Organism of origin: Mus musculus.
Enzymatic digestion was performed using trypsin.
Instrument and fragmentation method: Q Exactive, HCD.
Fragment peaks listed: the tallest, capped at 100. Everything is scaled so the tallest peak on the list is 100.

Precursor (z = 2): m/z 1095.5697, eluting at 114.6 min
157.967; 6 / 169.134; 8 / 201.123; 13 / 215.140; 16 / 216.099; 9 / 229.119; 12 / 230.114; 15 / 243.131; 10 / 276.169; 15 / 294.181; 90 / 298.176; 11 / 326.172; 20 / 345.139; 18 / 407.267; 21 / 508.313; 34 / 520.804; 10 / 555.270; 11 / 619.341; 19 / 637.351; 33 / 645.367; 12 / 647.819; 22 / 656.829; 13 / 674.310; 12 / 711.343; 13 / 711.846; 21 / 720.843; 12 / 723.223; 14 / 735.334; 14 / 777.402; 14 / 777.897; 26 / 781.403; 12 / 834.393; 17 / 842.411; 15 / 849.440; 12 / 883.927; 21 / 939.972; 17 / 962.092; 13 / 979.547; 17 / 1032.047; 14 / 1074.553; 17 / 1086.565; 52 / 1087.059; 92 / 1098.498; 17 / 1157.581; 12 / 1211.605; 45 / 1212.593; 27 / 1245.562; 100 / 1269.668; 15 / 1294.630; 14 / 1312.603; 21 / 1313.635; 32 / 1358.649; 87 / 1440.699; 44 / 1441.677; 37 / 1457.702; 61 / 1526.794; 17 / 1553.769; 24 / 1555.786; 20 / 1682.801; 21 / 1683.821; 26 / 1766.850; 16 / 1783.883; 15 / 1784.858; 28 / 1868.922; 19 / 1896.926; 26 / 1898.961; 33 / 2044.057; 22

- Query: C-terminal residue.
  K (lysine).

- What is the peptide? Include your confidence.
  EVFTRFC[+57.0215]TGLTQIETLFK, 99%

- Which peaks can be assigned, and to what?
  201.123 = a2; 215.140 = internal-LT; 229.119 = b2; 230.114 = internal-TQ; 276.169 = y2-18; 294.181 = y2; 407.267 = y3; 508.313 = y4; 619.341 = y5-18; 637.351 = y5; 647.819 = b11-18^2+; 656.829 = b11^2+; 711.846 = b12-18^2+; 720.843 = b12^2+; 777.402 = b13^2+; 777.897 = b13^2+ isotope; 883.927 = b15-17^2+; 939.972 = b16-18^2+; 979.547 = y8; 1086.565 = prec-18^2+; 1087.059 = prec-17^2+; 1098.498 = b9; 1211.605 = b10; 1294.630 = b11-18; 1440.699 = b12; 1553.769 = b13; 1682.801 = b14; 1766.850 = b15-17; 1783.883 = b15; 1896.926 = b16; 2044.057 = b17
Likely interfering peptide: AGYTDQVVIGMDVAASEFYR (2+), giving 735.334 = b7; 1245.562 = y11; 1358.649 = y12; 1457.702 = y13